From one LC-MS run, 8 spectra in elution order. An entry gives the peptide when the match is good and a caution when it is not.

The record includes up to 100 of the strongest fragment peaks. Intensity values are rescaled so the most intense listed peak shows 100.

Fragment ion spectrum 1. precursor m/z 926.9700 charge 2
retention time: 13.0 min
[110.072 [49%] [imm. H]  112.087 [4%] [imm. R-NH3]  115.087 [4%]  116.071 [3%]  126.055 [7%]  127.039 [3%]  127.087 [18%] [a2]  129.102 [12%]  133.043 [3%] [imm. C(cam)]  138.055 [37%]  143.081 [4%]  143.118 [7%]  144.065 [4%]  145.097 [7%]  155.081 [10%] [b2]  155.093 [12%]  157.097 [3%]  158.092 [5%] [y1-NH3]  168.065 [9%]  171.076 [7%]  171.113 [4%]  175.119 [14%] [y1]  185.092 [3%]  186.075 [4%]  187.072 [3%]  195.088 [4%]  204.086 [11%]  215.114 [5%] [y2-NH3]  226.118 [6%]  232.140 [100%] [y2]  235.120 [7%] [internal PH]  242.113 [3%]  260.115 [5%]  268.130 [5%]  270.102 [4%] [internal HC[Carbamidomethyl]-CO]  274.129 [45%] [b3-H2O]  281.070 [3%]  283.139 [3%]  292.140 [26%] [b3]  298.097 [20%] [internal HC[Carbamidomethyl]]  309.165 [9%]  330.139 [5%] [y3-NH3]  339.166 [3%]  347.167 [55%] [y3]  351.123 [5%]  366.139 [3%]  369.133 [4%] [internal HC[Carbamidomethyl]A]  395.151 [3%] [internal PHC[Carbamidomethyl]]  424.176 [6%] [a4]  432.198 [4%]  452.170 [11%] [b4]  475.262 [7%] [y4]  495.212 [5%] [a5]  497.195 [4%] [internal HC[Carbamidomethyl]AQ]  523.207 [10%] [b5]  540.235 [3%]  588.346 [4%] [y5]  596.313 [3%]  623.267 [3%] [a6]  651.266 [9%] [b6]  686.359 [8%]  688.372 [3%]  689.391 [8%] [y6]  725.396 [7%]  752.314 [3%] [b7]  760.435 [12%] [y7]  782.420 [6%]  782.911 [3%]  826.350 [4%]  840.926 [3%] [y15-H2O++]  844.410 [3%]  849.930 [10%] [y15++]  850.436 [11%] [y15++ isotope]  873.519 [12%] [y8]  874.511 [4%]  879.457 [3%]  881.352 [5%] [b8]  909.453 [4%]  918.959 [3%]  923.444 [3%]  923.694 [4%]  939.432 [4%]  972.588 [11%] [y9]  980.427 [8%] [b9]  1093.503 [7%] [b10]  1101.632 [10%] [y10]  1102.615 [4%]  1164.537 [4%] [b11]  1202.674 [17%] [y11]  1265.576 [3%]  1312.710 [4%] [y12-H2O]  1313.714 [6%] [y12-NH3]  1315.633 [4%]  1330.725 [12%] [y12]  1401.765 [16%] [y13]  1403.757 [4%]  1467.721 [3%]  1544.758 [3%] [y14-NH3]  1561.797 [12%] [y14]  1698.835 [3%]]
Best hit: GPHC[Carbamidomethyl]AQTEVIATLKN[Deamidated]GR, probability 0.99
Modifications: carbamidomethylation on C4 and deamidation on N15
Organism: Homo sapiens
Observed mass: 1851.925 Da
Order not fixed by the main ion series: G1-P2

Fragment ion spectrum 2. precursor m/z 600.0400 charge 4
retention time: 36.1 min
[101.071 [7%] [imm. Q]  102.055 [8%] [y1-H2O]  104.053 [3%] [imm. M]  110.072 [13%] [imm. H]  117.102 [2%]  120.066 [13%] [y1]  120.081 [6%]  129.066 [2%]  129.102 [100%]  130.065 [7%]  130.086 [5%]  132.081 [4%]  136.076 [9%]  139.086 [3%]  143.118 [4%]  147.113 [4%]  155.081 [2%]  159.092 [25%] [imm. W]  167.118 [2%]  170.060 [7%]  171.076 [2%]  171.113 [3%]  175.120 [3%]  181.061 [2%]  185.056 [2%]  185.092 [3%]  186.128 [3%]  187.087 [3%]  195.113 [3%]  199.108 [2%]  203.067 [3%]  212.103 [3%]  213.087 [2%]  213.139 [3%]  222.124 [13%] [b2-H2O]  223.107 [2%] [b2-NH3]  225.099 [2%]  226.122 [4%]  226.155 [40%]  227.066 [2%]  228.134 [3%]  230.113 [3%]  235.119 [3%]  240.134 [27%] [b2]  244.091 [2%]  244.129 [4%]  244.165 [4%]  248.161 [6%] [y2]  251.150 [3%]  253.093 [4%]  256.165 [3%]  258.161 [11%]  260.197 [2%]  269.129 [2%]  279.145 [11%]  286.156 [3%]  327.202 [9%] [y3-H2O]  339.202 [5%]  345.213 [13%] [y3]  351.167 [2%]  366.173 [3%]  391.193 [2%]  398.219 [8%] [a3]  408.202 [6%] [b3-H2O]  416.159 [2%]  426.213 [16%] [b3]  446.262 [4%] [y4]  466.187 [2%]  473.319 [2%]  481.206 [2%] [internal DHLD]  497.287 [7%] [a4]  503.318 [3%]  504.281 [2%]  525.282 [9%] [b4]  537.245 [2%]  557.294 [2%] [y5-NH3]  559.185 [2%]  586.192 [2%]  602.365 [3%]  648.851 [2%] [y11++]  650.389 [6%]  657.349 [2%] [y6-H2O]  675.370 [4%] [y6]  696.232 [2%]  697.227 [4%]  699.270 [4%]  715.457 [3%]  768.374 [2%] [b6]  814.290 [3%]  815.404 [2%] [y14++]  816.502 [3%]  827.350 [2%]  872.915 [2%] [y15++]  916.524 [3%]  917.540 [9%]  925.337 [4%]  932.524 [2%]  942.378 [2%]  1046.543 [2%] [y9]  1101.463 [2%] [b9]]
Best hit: [Gln->pyro-Glu]-QKWVQDSMDHLDKQTQTPKT, probability 0.90
Modifications: cyclisation to pyroglutamate on the N-terminus
Organism: Homo sapiens
Observed mass: 2396.131 Da
Order not fixed by the main ion series: Q1-K2, S7-D9, H10-L11, D12-Q14, T15-Q16

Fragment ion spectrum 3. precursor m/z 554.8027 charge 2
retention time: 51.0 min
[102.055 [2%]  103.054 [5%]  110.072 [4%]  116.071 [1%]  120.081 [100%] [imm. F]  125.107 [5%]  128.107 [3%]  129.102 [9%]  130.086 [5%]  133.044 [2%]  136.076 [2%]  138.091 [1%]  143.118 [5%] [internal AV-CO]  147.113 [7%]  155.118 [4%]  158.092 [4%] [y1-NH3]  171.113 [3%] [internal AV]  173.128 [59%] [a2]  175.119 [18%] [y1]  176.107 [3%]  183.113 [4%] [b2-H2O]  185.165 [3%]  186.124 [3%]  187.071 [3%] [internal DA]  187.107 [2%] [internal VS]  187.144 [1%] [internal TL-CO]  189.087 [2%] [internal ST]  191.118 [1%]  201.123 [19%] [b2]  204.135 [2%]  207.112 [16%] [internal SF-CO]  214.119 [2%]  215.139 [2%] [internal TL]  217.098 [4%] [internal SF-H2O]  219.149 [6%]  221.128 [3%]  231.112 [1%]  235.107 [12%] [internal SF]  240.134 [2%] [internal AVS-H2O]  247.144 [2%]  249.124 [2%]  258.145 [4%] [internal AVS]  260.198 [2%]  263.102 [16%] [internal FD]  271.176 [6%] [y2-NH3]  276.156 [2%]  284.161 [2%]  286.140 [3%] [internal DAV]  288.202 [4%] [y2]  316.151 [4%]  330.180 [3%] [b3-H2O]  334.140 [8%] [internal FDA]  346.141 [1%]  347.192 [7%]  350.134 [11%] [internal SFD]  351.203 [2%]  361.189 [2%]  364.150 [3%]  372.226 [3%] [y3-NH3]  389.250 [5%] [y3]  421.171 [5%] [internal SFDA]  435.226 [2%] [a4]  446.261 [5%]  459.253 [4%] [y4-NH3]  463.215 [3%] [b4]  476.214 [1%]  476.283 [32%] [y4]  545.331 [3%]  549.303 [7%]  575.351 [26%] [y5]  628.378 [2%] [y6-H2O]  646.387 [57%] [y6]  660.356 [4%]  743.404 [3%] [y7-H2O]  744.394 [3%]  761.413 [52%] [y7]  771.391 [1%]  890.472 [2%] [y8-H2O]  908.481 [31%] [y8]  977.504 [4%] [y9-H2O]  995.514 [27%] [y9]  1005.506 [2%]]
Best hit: LSFDAVSTLR, probability 0.99
Modifications: none
Organism: Homo sapiens
Observed mass: 1107.591 Da
Order not fixed by the main ion series: none

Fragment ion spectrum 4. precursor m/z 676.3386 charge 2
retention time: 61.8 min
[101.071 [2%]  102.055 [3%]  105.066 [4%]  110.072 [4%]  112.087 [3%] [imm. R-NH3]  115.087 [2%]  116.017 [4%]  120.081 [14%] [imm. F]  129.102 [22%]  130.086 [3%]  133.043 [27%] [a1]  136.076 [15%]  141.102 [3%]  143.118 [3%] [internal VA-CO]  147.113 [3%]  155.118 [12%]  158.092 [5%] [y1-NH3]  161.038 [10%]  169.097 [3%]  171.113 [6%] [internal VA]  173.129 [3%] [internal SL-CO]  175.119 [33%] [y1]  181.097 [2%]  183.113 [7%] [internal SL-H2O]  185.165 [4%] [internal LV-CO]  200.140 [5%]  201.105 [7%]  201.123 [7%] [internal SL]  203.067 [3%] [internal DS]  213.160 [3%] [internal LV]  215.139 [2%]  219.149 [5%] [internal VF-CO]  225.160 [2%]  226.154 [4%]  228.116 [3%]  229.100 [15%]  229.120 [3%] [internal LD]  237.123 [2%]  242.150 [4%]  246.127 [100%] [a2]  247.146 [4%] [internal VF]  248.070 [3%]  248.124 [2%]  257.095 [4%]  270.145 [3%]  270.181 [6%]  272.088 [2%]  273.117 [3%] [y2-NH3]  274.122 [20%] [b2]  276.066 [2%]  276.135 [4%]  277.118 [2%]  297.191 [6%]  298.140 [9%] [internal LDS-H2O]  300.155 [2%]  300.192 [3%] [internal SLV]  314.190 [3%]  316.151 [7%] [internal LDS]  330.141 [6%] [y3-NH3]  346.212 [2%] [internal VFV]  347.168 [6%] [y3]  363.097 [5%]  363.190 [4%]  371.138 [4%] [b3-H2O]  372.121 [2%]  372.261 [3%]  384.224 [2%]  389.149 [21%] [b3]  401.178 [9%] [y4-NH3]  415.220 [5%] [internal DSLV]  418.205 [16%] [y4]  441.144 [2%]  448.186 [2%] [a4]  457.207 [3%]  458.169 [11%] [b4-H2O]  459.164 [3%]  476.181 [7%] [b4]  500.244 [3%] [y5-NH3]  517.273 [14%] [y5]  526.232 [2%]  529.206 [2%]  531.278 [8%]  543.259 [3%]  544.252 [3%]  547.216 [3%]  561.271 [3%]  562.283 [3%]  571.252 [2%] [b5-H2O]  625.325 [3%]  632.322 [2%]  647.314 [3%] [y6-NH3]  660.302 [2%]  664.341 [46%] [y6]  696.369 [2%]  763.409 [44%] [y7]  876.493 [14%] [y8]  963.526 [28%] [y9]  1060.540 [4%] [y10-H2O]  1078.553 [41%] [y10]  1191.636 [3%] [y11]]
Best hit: C[Carbamidomethyl]LDSLVFVAGDR, probability 0.99
Modifications: carbamidomethylation on C1
Organism: Homo sapiens
Observed mass: 1350.663 Da
Order not fixed by the main ion series: G10-D11

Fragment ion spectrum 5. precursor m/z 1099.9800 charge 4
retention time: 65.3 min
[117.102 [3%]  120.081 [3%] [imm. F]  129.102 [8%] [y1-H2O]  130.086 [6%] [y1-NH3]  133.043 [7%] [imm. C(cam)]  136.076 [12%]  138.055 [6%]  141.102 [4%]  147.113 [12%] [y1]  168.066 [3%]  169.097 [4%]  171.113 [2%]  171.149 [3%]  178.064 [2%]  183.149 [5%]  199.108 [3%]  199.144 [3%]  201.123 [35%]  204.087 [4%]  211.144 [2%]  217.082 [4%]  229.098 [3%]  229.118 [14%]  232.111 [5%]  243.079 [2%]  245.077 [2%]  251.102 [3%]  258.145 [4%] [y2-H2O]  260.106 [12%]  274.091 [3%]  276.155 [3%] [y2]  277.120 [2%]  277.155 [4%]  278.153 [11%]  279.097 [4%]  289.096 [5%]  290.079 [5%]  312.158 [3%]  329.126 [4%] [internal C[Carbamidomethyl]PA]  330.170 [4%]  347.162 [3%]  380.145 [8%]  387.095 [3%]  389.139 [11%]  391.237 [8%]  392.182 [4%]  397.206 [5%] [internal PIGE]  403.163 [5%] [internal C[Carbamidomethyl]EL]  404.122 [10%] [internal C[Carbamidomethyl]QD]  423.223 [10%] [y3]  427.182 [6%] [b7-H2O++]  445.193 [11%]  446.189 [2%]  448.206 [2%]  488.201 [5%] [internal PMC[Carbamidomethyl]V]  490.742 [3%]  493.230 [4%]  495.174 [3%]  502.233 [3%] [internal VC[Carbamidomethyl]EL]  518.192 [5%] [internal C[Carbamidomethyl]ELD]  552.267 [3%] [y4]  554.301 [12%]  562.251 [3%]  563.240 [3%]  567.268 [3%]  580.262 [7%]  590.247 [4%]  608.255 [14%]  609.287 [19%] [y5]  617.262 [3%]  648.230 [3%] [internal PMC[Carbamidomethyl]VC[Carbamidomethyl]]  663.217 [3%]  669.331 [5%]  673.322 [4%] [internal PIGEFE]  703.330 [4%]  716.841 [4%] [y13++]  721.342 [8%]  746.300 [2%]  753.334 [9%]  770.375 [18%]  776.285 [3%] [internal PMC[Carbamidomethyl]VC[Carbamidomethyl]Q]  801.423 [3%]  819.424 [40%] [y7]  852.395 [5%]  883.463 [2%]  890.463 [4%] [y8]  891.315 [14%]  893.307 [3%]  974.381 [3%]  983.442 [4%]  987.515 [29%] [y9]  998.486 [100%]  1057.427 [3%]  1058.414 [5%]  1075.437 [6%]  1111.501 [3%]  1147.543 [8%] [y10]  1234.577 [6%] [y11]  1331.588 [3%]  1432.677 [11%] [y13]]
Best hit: NHHC[Carbamidomethyl]KHGKVC[Carbamidomethyl]ELDENNTPMC[Carbamidomethyl]VC[Carbamidomethyl]QDPTSC[Carbamidomethyl]PAPIGEFEK isolated at M+1, probability 0.75
Observed mass: 4395.891 Da (M+1 peak)

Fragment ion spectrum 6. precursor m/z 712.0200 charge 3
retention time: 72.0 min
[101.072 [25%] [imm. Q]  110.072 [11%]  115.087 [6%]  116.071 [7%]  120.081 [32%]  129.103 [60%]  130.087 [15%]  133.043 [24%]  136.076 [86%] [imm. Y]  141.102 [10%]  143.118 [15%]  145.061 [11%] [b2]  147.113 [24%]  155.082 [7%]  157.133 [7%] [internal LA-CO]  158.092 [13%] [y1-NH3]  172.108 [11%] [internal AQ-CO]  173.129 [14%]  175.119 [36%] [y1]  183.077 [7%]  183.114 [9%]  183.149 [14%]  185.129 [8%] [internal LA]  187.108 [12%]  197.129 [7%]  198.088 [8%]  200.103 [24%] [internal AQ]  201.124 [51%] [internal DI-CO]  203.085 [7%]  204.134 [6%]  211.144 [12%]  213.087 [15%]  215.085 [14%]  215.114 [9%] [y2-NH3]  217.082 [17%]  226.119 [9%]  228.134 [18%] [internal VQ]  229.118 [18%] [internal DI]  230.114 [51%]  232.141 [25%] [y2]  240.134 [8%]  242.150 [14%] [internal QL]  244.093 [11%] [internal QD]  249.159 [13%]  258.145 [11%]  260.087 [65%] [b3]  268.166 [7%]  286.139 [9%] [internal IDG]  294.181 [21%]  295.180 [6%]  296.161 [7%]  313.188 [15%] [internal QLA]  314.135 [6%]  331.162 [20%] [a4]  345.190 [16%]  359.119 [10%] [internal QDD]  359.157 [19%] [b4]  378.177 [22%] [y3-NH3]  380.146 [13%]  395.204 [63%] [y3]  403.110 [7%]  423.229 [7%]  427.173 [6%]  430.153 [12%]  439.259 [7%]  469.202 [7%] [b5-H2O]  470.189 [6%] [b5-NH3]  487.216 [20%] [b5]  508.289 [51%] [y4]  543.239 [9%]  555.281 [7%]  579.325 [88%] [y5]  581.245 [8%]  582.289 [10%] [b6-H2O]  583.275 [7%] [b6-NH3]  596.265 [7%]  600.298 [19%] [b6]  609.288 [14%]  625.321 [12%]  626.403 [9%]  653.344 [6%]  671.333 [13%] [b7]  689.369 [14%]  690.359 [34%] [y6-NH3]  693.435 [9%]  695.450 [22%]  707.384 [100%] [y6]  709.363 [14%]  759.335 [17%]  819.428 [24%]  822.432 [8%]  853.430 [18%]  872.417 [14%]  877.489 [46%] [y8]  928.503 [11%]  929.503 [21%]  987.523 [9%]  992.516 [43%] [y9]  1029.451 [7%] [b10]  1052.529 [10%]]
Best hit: SGDVQLAQDDIDGIQAIYGR, probability 0.99
Modifications: none
Organism: Homo sapiens
Observed mass: 2133.038 Da
Order not fixed by the main ion series: S1-G2, Q8-D10, G13-I14

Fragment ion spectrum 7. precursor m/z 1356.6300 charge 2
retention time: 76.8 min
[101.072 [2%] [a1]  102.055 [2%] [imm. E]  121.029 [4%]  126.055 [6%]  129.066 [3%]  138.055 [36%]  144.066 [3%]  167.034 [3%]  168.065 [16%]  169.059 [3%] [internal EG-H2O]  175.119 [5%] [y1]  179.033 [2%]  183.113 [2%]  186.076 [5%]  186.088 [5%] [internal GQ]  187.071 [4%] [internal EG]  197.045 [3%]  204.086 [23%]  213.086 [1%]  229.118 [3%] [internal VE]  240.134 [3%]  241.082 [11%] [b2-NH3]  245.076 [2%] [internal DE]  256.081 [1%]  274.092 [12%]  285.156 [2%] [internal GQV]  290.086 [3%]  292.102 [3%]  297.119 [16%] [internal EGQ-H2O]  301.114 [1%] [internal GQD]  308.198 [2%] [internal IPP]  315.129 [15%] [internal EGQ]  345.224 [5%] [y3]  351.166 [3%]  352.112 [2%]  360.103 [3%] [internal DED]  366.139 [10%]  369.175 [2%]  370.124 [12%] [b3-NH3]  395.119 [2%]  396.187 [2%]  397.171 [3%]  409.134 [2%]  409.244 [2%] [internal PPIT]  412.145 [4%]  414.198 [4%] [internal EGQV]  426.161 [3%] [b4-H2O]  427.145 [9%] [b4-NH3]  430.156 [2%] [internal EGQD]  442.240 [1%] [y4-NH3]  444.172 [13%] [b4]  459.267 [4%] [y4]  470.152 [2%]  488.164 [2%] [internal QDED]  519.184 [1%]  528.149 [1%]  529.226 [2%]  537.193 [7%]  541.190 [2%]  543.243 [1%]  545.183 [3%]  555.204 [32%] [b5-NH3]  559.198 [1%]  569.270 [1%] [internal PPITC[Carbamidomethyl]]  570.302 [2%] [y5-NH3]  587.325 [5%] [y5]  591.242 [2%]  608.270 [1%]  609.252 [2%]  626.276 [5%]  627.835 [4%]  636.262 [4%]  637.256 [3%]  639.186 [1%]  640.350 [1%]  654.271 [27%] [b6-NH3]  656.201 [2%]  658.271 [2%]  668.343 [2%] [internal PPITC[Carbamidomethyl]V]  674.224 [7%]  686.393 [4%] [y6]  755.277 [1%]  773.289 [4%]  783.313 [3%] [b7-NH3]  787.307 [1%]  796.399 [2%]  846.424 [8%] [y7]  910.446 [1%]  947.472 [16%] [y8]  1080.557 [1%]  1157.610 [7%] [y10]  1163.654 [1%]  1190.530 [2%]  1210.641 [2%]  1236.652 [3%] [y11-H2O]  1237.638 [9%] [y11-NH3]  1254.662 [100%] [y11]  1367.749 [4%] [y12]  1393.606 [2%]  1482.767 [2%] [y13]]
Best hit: QEEGQVEGQDEDIPPITC[Carbamidomethyl]VQNGLR isolated at M+1, probability 0.70; or QEEGQVEGQ[Deamidated]DEDIPPITC[Carbamidomethyl]VQNGLR, probability 0.05; or Q[Deamidated]EEGQVEGQDEDIPPITC[Carbamidomethyl]VQNGLR, probability 0.05
Organism: Homo sapiens
Observed mass: 2711.245 Da (M+1 peak)

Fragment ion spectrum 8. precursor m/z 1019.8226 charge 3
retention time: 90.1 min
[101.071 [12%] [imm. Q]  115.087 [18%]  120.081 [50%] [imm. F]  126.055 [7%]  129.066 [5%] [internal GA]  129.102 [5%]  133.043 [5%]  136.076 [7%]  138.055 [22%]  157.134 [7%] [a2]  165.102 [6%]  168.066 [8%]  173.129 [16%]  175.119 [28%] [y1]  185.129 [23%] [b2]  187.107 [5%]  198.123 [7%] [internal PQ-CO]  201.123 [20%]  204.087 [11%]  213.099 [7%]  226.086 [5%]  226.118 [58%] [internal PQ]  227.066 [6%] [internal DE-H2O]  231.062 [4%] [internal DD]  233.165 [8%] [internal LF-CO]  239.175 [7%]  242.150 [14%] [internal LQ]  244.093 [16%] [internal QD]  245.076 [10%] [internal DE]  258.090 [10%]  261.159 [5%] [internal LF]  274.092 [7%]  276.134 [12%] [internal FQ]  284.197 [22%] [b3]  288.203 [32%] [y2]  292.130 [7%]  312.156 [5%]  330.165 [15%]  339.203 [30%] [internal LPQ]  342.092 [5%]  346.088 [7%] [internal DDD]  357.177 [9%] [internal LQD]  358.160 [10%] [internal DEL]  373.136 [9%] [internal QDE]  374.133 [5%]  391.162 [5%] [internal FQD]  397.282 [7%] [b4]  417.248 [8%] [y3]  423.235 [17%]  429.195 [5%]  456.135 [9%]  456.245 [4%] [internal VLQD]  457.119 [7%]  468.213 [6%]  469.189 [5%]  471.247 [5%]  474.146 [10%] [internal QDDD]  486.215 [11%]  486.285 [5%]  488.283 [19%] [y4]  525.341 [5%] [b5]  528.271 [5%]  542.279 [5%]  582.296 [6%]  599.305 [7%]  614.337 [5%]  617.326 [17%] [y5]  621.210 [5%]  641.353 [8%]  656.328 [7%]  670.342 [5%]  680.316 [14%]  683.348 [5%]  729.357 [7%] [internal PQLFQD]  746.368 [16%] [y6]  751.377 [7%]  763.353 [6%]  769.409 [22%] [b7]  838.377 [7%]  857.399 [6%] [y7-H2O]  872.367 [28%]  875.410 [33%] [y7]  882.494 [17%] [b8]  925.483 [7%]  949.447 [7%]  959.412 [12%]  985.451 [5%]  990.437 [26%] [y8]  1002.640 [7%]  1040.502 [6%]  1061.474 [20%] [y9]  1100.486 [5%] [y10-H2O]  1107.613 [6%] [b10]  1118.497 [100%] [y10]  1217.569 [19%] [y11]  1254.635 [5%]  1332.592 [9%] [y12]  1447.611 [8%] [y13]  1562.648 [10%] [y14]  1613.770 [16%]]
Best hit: IAVLQDELPQLFQDDDVGADEEEAELR, probability 0.99
Modifications: none
Organism: Homo sapiens
Observed mass: 3056.446 Da
Order not fixed by the main ion series: I1-A2, D6-E7, P9-Q10, L11-Q13

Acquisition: The material is from Homo sapiens. Supernatant proteins of IL-1beta-stimulated fibroblasts digested for bottom-up data-dependent LC-MS/MS on a Q Exactive Orbitrap; MaxQuant label-free quantification. Recorded for this sample: material: cell culture supernatant; extract: secreted protein fraction; treatment: interleukin 1-beta; method: data-dependent LC-MS/MS, Q Exactive, label-free. The experiment used HCD for fragmentation.